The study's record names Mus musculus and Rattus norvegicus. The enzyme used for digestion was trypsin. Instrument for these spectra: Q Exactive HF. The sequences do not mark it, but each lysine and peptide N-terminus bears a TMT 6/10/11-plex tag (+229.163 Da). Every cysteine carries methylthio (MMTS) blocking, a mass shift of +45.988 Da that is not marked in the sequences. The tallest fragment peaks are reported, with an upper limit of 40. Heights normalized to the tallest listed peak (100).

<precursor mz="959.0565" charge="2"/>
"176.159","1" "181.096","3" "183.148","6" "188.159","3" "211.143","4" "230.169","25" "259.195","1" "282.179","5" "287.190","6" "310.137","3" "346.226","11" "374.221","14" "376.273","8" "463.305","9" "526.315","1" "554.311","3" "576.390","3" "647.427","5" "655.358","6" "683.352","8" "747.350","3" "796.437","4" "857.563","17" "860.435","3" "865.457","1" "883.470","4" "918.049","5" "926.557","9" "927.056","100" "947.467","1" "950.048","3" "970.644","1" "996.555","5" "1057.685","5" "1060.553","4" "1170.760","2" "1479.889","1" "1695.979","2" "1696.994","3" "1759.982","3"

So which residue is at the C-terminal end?
That is lysine (K).

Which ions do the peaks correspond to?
[(376.273, "y1"), (463.305, "y2"), (576.390, "y3"), (647.427, "y4"), (857.563, "y6"), (970.644, "y7"), (1057.685, "y8"), (1170.760, "y9"), (287.190, "b1"), (374.221, "b2"), (747.350, "b5"), (860.435, "b6"), (947.467, "b7"), (1060.553, "b8"), (1479.889, "y12-CH4SO"), (554.311, "b4-CH4SO"), (683.352, "b5-CH4SO"), (796.437, "b6-CH4SO"), (883.470, "b7-CH4SO"), (996.555, "b8-CH4SO"), (259.195, "a1"), (346.226, "a2"), (927.056, "precursor-CH4SO 2+"), (950.048, "precursor-H2O 2+"), (282.179, "int(PIA)"), (230.169, "cleaved tag")]

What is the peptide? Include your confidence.
#1 GSPM(+15.99)EISLPIALSK (confidence 99%)